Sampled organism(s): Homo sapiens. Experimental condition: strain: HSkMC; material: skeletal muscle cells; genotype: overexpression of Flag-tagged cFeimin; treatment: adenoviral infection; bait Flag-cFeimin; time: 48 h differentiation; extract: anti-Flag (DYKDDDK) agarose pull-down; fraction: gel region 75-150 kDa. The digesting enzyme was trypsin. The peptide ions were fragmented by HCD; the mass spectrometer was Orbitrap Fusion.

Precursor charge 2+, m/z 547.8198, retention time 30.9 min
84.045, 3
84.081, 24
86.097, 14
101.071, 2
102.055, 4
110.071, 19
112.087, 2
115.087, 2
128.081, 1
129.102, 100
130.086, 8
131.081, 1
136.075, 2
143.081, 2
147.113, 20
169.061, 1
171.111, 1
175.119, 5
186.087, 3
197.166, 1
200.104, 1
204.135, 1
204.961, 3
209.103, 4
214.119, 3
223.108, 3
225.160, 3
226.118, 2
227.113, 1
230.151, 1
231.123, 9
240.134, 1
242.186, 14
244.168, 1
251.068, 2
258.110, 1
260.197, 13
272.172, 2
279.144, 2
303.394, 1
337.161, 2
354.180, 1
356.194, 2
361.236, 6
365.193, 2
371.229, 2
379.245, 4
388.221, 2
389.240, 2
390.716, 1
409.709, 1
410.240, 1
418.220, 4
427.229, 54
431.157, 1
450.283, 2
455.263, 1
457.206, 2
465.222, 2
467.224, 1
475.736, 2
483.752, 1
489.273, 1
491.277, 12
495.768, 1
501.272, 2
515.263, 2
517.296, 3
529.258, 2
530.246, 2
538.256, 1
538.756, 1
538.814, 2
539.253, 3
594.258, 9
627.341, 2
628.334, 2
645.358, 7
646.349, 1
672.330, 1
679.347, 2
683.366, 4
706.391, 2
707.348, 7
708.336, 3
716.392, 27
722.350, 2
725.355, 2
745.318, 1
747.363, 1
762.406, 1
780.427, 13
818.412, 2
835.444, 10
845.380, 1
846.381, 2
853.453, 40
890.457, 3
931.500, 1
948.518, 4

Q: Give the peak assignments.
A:
84.045 → E-H2O immonium
84.081 → K-NH3 immonium
86.097 → L/I immonium
101.071 → Q immonium
102.055 → E immonium
110.071 → H immonium
129.102 → y1-H2O
130.086 → y1-NH3
147.113 → y1
200.104 → AQ internal
209.103 → HA internal
225.160 → b2-NH3
242.186 → b2
258.110 → QE internal
260.197 → y2
337.161 → HAQ internal
361.236 → b3-H2O
371.229 → y3-H2O
379.245 → b3
389.240 → y3
409.709 → b7-NH3 2+
418.220 → b7 2+
427.229 → y7 2+
450.283 → b4
457.206 → AQQE internal
465.222 → HAQQ internal
491.277 → y8 2+
517.296 → y4
538.814 → prec-H2O 2+
627.341 → y5-H2O
628.334 → y5-NH3
645.358 → y5
706.391 → b6
716.392 → y6
818.412 → b7-NH3
835.444 → b7
853.453 → y7
931.500 → b8-NH3
948.518 → b8

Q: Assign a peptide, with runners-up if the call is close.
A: LKHAQQELK
Match probability: 99%
Runners-up: none close

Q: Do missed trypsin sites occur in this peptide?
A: Yes; the enzyme missed 1, after K2.

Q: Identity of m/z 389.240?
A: Peak at m/z 389.240, assigned y3: the last 3 residues (ELK), charge 1+.